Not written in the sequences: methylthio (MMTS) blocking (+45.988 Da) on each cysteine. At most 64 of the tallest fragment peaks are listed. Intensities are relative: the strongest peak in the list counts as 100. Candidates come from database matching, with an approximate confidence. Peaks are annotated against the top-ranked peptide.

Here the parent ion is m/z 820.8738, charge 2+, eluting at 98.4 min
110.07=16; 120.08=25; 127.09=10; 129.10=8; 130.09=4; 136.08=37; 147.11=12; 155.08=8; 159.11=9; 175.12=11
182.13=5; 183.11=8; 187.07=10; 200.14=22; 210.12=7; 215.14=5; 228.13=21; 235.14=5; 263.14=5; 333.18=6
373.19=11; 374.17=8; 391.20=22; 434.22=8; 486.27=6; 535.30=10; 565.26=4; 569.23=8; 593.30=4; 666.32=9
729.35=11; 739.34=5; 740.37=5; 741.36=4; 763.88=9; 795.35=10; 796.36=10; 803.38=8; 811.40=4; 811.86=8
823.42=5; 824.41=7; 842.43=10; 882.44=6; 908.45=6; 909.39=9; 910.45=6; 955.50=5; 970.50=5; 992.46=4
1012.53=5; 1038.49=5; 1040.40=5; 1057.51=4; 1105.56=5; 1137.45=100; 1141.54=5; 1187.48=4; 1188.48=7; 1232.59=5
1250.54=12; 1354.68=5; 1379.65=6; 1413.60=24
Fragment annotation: 136.08 Y immonium | 175.12 y1 | 200.14 a2 | 210.12 b2-H2O | 228.13 b2 | 235.14 internal VY-CO | 263.14 internal VY | 373.19 b3-H2O | 374.17 b3-NH3 | 391.20 b3 | 486.27 b4-H2O | 569.23 y9(2+) | 811.86 prec-H2O(2+) | 1040.40 y8 | 1137.45 y9 | 1250.54 y10 | 1413.60 y11
Top candidate: QVYLPMSYCYATR (strong, 90%)
Modified residues: only the fixed ones
Formula: C73H109N17O20S3
Monoisotopic mass: 1639.7197 Da
Precursor mass error: +8.1 ppm
Share of listed intensity explained: 47%
Observed mass: 1639.733 Da
Order not shown by the fragments: Q1-V2, M6-T12

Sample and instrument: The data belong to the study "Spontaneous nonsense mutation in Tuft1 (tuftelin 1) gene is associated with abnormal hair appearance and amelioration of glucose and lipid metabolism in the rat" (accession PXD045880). Sample source (organism): Rattus norvegicus. Recorded for this sample: strain: BXH6 recombinant inbred; material: liver; genotype: wild type. Digestion: trypsin. Which instrument and fragmentation? Orbitrap Exploris 480 and HCD.